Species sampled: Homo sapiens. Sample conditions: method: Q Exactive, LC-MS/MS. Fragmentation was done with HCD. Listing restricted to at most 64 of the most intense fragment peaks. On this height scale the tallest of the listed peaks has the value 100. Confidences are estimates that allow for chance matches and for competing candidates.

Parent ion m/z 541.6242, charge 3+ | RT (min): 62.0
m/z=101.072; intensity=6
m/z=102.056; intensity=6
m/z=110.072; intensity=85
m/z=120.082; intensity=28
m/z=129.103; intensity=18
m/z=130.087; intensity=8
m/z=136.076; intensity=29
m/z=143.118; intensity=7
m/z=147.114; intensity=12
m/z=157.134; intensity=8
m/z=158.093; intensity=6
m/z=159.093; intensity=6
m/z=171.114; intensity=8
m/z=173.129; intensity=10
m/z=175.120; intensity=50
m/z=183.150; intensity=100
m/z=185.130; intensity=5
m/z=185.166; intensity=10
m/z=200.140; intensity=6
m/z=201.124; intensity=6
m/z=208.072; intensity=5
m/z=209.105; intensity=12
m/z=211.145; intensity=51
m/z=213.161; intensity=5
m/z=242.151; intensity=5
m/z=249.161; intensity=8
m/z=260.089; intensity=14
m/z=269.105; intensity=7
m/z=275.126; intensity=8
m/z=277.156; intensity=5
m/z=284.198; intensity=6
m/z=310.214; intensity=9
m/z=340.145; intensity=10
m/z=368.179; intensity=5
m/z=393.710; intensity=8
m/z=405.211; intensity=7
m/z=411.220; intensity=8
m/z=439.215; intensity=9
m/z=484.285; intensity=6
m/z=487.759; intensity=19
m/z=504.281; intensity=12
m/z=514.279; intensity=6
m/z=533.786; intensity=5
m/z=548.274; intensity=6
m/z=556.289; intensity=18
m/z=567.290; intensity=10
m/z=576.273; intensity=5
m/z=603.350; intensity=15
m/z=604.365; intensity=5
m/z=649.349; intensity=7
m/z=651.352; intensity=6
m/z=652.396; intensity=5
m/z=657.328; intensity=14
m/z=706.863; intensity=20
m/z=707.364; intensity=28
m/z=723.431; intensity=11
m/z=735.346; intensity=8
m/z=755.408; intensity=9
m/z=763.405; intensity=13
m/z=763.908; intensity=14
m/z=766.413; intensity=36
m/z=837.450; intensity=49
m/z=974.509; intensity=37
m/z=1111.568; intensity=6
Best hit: PLVAMHHAYVVTER
Estimated probability: 99%
Modified residues: none | Intensity explained: 76% | Backbone bonds with an ion: 11 of 13 | Protein's organism: Homo sapiens | Measured neutral mass: 1621.851 Da | Residues the ladder does not order: A4-M5, T12-E13
Fragment matches: 102.056 (Imm-E), 110.072 (Imm-H), 136.076 (Imm-Y), 143.118 (int. VA-CO), 158.093 (y1-NH3), 171.114 (int. VA), 173.129 (int. VT-CO), 175.120 (y1), 183.150 (a2), 185.166 (int. LV-CO), 201.124 (int. VT), 209.105 (int. HA), 211.145 (b2), 213.161 (int. LV), 275.126 (int. HH), 284.198 (int. LVA), 310.214 (b3), 340.145 (int. AMH), 393.710 (b7++), 405.211 (y3), 439.215 (int. VAMH), 487.759 (y8++), 504.281 (y4), 556.289 (y9++), 603.350 (y5), 649.349 (b6), 651.352 (b12-H2O++), 657.328 (y11++), 706.863 (y12++), 707.364 (y12++ isotope), 763.405 (y13++), 763.908 (y13++ isotope), 766.413 (y6), 837.450 (y7), 974.509 (y8), 1111.568 (y9)